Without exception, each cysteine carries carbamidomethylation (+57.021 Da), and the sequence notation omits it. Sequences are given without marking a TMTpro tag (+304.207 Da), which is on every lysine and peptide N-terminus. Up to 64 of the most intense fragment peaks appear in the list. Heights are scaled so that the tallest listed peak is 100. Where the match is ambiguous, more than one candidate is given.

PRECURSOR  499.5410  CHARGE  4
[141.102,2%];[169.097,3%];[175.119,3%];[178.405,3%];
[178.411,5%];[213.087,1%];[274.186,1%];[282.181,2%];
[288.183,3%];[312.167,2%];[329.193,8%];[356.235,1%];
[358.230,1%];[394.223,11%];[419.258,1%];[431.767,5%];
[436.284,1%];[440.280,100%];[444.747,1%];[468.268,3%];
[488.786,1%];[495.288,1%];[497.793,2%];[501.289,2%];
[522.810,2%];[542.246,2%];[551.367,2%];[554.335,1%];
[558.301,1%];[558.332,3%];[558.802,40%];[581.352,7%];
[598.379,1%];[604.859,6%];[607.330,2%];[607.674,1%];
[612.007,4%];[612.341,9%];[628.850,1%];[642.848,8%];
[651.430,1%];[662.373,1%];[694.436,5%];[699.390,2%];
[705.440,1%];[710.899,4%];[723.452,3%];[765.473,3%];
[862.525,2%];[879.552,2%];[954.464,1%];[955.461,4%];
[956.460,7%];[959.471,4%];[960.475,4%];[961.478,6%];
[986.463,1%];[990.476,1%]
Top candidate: NRPDTLDPALLRPGR
Estimated confidence: very high, 99%
Not ruled out: -
PTMs: only the fixed ones; Molecular formula: C80[13C]7H148N26[15N]2O25; Bonds covered: 12 of 14; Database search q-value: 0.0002; Source protein: 26S proteasome regulatory subunit 10B (PSMC6, P62333)
Labelled peaks: 141.102 internal-PA-CO, 169.097 internal-PA, 175.119 y1+, 213.087 internal-PD, 282.181 internal-PAL, 288.183 b2++, 312.167 y3-NH3+, 329.193 y3+, 356.235 y6++, 394.223 b4++, 419.258 b1+, 431.767 y8-NH3++, 440.280 y8++, 444.747 b5++, 468.268 y4-NH3+, 488.786 y9-H2O++, 495.288 parent-NH3++++, 497.793 y9++, 501.289 b6++, 542.246 internal-PDTLD, 551.367 internal-PALLR, 554.335 y10++, 558.332 b2-NH3+, 558.802 b7++, 581.352 y5-NH3+, 598.379 y5+, 604.859 y11++, 607.330 b8++, 642.848 b9++, 662.373 y12++, 694.436 y6-NH3+, 699.390 b10++, 710.899 y13++, 765.473 y7-NH3+, 862.525 y8-NH3+, 879.552 y8+

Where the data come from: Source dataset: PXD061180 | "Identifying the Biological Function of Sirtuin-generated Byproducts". Organism of origin: Homo sapiens. Conditions of this sample: strain: HCT116; material: cell lysate; extract: soluble fraction after 48-58 °C heat gradient; multiplexed treatments: water control, O-acetyl-ADP-ribose, ADP-ribose, nicotinamide, NAD, AMP (1 mM each). Enzymatic digestion was performed using trypsin. Mass spectrometer: Orbitrap Fusion Lumos. Fragmentation method: HCD.